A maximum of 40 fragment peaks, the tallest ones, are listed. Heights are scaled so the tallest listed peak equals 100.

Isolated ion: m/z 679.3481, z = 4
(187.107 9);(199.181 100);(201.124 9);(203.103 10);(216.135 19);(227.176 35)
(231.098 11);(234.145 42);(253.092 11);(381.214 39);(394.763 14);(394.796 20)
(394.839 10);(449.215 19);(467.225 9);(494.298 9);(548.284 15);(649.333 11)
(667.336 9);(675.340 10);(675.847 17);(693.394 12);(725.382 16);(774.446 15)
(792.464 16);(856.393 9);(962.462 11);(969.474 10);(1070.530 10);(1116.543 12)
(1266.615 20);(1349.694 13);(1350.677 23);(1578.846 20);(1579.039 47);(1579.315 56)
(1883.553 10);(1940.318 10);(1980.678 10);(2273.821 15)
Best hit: LLLDHTVTEEDVGNEEGRNVLFSK
Confidence in the match: 90%
Competing matches: none in contention
Modifications: none | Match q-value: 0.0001 | Residues whose order the peaks leave open: L3-T6, T8-D11, G13-V20, S23-K24
Ions assigned: a2 199.18; internal TV 201.12; internal TE-CO 203.10; y2-H2O 216.14; b2 227.18; internal TE 231.10; y2 234.15; internal DH 253.09; y3 381.21; internal LDHT 467.23; y4 494.30; y12^2 675.34; b6 693.39; b7-H2O 774.45; b7 792.46; b11 1266.62; y12 1349.69

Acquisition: Sample from Schistosoma mansoni. The protease here was trypsin.